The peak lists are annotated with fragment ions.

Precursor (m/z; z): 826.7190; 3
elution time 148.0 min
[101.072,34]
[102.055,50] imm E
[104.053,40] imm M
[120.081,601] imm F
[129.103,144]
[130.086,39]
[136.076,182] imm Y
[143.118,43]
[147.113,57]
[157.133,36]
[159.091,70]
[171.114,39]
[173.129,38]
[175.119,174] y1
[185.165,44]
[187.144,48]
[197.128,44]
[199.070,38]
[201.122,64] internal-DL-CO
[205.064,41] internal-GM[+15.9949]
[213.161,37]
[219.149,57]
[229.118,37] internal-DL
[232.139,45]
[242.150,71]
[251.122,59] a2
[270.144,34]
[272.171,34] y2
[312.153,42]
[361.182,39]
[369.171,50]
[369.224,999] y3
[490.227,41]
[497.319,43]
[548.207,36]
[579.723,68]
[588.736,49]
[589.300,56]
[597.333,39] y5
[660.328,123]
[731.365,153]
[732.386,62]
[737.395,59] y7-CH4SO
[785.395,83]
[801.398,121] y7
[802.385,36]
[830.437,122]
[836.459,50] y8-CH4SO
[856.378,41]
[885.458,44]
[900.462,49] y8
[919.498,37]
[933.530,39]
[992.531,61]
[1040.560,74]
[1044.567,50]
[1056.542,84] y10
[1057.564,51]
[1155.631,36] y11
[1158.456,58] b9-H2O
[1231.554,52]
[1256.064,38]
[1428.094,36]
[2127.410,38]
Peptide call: FMEYEM[+15.9949]DLTFVGVVGM[+15.9949]LDPPR
Probability: 0.50
Could also be: FM[+15.9949]EYEMDLTFVGVVGM[+15.9949]LDPPR, 0.40
These differ only in where the modification sits.
Taxon: Mus musculus | Measured neutral mass: 2477.135 Da

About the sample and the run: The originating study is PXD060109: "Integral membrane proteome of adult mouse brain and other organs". Biological source: Mus musculus. Sample conditions: genotype: wild type; material: skeletal muscle; extract: integral membrane fraction (carbonate-extracted); time: adult. Protein cleavage by trypsin.